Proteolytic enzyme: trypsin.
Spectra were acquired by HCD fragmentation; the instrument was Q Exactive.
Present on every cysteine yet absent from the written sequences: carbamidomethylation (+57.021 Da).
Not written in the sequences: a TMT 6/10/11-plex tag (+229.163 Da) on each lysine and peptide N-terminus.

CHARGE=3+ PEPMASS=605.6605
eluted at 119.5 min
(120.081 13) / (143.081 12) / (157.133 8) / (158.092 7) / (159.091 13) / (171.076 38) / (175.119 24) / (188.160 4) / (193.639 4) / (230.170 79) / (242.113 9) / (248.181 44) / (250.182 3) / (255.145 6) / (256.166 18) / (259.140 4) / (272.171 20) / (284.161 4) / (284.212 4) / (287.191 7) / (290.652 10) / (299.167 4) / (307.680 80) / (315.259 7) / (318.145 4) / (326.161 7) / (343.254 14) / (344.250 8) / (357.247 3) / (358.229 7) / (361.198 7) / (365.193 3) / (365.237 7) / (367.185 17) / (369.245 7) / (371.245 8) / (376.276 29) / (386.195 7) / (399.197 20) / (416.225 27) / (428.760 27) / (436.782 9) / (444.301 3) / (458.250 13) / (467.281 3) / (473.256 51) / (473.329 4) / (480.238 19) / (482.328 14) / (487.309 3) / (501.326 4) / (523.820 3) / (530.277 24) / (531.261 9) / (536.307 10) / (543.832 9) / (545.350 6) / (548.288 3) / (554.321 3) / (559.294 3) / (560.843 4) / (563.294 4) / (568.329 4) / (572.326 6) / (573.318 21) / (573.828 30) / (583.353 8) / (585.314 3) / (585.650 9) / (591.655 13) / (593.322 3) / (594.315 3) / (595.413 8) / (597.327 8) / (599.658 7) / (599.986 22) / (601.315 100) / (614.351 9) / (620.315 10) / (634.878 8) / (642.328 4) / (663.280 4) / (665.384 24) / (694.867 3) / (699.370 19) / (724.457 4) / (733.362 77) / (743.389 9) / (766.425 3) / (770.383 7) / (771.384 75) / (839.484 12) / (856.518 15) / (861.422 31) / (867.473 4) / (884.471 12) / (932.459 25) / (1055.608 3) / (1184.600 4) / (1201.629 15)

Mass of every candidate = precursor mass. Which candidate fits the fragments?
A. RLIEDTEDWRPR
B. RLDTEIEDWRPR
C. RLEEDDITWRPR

A - RLIEDTEDWRPR.

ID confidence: 98%
Labelled peaks: y1 at 175.119 | y2 at 272.171 | y4 at 614.351 | y4^2 at 307.680 | y5^2 at 365.193 | y7^2 at 480.238 | b1^2 at 193.639 | b2^2 at 250.182 | b4^2 at 371.245 | b5 at 856.518 | b5^2 at 428.760 | b8 at 1201.629 | b8^2 at 601.315 | y1-NH3 at 158.092 | y2-NH3 at 255.145 | y4-NH3 at 597.327 | y4-NH3^2 at 299.167 | b2-NH3 at 482.328 | b3-NH3 at 595.413 | b4-NH3 at 724.457 | b5-NH3 at 839.484 | b8-NH3 at 1184.600 | parent-H2O^3 at 599.658 | parent-NH3^3 at 599.986 | W immonium at 159.091 | cleaved tag at 230.170